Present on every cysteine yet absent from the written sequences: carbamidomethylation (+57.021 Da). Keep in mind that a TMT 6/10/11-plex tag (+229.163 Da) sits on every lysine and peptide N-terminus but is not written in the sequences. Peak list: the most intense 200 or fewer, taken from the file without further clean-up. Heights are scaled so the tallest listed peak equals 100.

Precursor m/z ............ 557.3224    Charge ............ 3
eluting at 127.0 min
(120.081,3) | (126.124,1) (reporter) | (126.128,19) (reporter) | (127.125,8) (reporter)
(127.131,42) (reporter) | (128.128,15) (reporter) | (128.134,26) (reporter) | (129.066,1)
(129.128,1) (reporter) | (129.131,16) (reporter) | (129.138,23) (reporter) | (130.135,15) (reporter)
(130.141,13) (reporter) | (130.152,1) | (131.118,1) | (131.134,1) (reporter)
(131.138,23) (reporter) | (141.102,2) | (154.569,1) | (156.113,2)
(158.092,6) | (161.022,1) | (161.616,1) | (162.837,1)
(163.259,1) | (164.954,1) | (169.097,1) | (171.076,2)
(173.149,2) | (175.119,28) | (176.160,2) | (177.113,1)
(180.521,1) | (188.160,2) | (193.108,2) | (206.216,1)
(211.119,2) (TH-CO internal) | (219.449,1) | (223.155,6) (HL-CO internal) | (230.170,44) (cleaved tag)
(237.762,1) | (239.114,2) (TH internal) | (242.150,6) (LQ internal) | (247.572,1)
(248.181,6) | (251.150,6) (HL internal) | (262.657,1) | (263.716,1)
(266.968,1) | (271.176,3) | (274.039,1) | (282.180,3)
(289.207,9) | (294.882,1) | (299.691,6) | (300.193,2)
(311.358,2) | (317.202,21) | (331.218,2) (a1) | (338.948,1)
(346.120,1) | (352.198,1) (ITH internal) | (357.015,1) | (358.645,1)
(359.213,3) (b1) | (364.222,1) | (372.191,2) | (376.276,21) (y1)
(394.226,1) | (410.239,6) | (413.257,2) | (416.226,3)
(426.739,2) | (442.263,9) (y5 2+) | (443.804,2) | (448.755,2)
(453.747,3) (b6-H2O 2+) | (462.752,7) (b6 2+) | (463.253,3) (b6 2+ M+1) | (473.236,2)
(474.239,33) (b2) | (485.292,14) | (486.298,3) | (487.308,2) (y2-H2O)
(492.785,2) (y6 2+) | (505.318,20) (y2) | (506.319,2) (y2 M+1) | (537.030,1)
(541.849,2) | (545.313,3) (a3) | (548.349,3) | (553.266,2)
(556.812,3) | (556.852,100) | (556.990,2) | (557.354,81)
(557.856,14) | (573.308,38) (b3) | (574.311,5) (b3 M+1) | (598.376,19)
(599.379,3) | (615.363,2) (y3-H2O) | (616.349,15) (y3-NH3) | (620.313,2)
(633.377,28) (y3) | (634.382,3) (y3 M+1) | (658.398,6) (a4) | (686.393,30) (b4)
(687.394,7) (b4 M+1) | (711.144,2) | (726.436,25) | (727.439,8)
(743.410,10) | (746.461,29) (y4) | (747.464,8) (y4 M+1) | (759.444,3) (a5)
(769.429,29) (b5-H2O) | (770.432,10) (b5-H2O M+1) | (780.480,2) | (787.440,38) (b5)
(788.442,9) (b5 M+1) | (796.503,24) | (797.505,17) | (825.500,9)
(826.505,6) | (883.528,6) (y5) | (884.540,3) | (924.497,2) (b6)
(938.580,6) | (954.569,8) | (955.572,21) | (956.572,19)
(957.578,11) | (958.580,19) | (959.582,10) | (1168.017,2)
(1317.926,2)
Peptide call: EDVITHLQEK
How sure: 99%
Precursor error: +0.1 ppm | Bond coverage: 9 of 9 | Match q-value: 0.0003 | Source protein: Golgin subfamily A member 1 (GOLGA1, Q92805) | Protein positions: 290-299 | Taxon: Homo sapiens | Precursor neutral mass: 1668.945 Da | Order taken from the database: none
Likely interfering peptide: SPALQVLR (2+, m/z 556.85): y1 175.119, b3 485.292, b4 598.376, b5 726.436, y7 796.503, b6 825.500, b7 938.580

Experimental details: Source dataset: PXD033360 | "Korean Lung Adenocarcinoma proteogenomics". Biological source: Homo sapiens. Conditions of this sample: material: lung tissue; clinical group: never-smoker lung adenocarcinoma without EGFR or ALK alteration; extract: tryptic peptides, high-pH reversed-phase fraction, global proteome; fraction: 8. Digestion of the proteins employed trypsin. Recorded with HCD fragmentation (instrument: Q Exactive).